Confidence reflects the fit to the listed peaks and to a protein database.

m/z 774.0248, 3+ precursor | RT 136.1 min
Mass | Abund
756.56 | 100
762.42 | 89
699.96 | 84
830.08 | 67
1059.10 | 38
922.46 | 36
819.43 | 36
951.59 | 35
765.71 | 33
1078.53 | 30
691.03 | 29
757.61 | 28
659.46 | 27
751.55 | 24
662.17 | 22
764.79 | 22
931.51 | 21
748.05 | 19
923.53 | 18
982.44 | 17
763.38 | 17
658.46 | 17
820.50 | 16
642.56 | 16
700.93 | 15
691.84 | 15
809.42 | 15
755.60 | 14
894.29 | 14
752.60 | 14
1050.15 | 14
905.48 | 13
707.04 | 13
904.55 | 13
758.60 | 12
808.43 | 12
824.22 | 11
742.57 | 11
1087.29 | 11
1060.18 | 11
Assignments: y7 762.42; y8 +G 819.43; y9 +Y 982.44; y12++ +NQC[+71.0371] 699.96; y13++ +I 756.56; y14++ +F 830.08; y16++ +DQ 951.59; b6 662.17; b7 +F 809.42; b8 +I 922.46; b12++ 751.55; b8-H2O 904.55; b8-NH3 905.48; y7 iso1 763.38; y8 iso1 820.50; b8 iso1 923.53
Peptide: GFTLDQFINQC[+71.0371]YGNTEDVGK, probability 40% / something unlisted, probability 60%
Observed mass: 2319.053 Da

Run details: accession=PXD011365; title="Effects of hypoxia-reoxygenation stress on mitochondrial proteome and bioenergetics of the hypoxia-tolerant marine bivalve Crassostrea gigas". Source organism: Magallana gigas. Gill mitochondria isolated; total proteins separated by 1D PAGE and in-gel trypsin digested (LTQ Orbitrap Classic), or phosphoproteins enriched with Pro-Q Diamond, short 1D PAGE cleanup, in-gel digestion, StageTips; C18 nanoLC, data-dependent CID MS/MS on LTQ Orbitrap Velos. Sample details: material: gill mitochondria; extract: phosphoprotein-enriched mitochondrial proteins. The protein sample was treated with trypsin for digestion. Fragmentation by CID. MS2 resolution: low (0.5 m/z tolerance).